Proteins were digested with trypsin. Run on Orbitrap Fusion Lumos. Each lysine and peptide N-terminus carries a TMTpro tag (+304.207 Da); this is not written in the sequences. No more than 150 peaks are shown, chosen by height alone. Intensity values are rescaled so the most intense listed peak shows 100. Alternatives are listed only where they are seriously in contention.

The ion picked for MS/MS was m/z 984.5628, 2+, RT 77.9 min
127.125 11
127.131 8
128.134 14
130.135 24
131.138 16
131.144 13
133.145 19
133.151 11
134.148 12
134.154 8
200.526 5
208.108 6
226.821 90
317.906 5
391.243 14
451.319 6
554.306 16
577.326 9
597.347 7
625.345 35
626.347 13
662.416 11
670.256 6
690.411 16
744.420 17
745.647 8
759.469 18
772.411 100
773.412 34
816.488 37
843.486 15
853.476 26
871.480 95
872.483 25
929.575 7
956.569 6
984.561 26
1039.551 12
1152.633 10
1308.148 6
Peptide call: GNTLYWIGPPGGK
Assignment confidence: secure
Calculated monoisotopic mass: 1967.1126 Da
Precursor error: -0.8 ppm
Share of listed intensity explained: 38%
Cleavages seen: 8 of 12
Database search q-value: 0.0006
Observed mass: 1967.111 Da
Order taken from the database: G1-T3, P10-G12
Ion assignments:
127.125,tag reporter
127.131,tag reporter
128.134,tag reporter
130.135,tag reporter
131.138,tag reporter
131.144,tag reporter
133.145,tag reporter
133.151,tag reporter
134.148,tag reporter
134.154,tag reporter
451.319,y1
577.326,b3
662.416,y4
690.411,b4
759.469,y5
816.488,y6
853.476,b5
929.575,y7
984.561,precursor^2
1039.551,b6
1152.633,b7